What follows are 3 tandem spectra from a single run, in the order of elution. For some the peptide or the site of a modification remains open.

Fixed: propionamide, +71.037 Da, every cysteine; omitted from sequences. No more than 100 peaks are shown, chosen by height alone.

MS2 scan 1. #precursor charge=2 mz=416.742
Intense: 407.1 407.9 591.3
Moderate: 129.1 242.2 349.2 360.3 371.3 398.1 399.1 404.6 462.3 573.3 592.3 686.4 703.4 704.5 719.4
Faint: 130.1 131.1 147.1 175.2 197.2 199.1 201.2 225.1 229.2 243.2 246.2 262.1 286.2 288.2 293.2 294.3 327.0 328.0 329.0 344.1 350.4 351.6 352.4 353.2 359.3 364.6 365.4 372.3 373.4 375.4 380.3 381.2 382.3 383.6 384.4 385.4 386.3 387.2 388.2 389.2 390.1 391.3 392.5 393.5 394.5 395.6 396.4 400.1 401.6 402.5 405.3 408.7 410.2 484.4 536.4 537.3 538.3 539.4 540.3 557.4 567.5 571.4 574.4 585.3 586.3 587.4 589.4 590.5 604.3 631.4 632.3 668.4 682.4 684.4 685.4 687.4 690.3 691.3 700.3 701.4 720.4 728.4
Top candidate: LKELSDK
Conf.: fairly confident
Explained intensity: 50%
Bonds covered: 6 of 6
Fragment assignments: 591.3 [y5], 407.9 [parent-H2O^2], 129.1 [y1-H2O], 360.3 [y6^2], 573.3 [y5-H2O], 242.2 [b2], 462.3 [y4], 719.4 [y6], 686.4 [b6], 592.3 [y5 isotope], 371.3 [b3], 349.2 [y3], 147.1 [y1], 353.2 [b3-H2O], 484.4 [b4], 668.4 [b6-H2O], 687.4 [b6 isotope], 571.4 [b5], 372.3 [b3 isotope], 262.1 [y2], 701.4 [y6-H2O], 225.1 [b2-NH3], 720.4 [y6 isotope]

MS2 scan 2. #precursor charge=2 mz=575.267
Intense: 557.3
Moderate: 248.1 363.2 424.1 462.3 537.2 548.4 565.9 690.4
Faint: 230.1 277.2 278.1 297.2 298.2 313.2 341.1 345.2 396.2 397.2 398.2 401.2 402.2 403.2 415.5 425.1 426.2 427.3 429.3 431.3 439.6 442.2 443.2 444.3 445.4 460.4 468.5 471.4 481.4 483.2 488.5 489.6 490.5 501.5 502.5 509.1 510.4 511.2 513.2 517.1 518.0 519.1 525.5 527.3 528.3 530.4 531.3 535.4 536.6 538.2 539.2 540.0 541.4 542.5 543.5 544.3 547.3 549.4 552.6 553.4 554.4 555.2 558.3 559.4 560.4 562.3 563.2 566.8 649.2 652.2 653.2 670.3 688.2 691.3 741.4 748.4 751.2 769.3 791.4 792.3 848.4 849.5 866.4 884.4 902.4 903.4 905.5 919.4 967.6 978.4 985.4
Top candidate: no reliable match

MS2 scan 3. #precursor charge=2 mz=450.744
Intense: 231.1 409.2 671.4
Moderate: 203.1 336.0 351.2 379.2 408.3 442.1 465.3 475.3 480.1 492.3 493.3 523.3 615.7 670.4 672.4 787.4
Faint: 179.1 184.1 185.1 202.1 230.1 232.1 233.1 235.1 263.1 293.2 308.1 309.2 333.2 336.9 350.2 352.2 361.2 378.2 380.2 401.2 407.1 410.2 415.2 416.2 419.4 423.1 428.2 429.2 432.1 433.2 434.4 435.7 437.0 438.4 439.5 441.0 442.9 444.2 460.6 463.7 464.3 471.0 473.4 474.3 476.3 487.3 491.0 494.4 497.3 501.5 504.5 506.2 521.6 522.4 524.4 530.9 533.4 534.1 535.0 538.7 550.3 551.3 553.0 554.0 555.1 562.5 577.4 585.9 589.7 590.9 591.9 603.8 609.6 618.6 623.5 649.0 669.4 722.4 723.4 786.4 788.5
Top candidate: unknown

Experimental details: This one is from Clostridioides difficile 630. Sample details: strain: 630Δerm; material: cells; extract: cytosolic protein fraction; medium: brain heart infusion (BHI) complex medium; time: late exponential phase; internal standard: 15N-labelled cells grown on 15N-CDCM. Digestion enzyme: trypsin. Acquisition details: instrument LTQ Orbitrap Velos, fragmentation CID. The fragment scans are low resolution (about ±0.5 m/z).